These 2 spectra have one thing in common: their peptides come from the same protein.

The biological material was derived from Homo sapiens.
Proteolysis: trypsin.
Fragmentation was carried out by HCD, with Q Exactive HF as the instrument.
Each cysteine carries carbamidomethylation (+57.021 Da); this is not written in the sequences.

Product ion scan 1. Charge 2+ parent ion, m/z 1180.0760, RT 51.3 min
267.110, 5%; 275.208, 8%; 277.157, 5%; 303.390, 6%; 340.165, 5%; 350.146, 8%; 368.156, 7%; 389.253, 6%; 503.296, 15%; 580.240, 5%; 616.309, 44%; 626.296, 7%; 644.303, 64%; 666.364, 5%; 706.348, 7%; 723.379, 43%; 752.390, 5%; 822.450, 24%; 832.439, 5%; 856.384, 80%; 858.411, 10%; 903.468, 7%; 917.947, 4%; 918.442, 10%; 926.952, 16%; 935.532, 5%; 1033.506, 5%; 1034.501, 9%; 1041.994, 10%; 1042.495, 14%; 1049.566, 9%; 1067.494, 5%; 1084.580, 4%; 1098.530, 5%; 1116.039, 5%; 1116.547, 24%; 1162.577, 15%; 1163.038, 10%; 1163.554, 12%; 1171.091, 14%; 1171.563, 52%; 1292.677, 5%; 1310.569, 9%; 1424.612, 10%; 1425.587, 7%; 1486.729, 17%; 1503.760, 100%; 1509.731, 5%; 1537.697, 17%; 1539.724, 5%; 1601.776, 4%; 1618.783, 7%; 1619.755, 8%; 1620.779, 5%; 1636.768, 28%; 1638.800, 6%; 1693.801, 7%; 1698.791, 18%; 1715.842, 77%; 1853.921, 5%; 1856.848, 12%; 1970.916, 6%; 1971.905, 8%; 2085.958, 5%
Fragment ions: 275.208 = y2 | 389.253 = y3 | 503.296 = y4 | 666.364 = y5 | 723.379 = y6 | 822.450 = y7 | 935.532 = y8 | 1049.566 = y9 | 1292.677 = y11 | 1503.760 = y13 | 752.390 = y13^2+ | 1618.783 = y14 | 1715.842 = y15 | 858.411 = y15^2+ | 926.952 = y16^2+ | 1041.994 = y18^2+ | 1098.530 = y19^2+ | 277.157 = b2 | 644.303 = b5 | 856.384 = b7 | 1067.494 = b9 | 1310.569 = b11 | 1424.612 = b12 | 1537.697 = b13 | 1636.768 = b14 | 1693.801 = b15 | 1856.848 = b16 | 1970.916 = b17 | 706.348 = y6-17 | 1486.729 = y13-17 | 1601.776 = y14-17 | 1698.791 = y15-17 | 917.947 = y16-18^2+ | 918.442 = y16-17^2+ | 626.296 = b5-18 | 1619.755 = b14-17 | 616.309 = a5 | 1171.563 = p-17^2+ | 267.110 = internal EH | 350.146 = internal HPD | 368.156 = internal TEH | 1042.495 = y18^2+ M+1 | 1971.905 = b17 M+1
Possible sequences: {"YLTEHPDPNNENIVGYNNKK": "99%"}

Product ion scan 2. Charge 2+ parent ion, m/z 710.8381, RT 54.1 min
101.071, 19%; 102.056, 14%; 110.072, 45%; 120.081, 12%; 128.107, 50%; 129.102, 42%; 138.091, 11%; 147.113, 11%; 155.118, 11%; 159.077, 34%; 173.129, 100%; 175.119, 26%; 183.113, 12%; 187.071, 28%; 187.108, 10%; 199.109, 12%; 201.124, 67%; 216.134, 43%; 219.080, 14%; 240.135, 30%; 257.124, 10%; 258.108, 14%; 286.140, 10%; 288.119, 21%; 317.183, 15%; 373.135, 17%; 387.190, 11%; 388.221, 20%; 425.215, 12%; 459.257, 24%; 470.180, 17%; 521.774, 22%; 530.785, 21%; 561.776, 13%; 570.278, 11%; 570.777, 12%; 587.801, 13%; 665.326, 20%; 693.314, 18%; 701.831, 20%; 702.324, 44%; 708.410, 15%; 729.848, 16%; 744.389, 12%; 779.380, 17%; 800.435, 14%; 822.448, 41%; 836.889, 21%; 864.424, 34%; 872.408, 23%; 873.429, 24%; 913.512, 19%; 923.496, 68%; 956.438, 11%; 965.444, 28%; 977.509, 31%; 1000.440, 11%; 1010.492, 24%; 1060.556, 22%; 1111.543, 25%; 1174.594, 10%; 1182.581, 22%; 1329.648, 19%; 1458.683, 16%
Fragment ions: 175.119 = y1 | 708.410 = y6 | 822.448 = y7 | 923.496 = y8 | 1060.556 = y9 | 530.785 = y9^2+ | 1174.594 = y10 | 587.801 = y10^2+ | 521.774 = y9-18^2+ | 219.080 = a2 | 701.831 = p-18^2+ | 702.324 = p-17^2+ | 110.072 = immonium H
Possible sequences: {"DMNHTNSYGIIR": "99%"}

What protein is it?
Pre-mRNA-processing-splicing factor 8 (PRPF8, Q6P2Q9).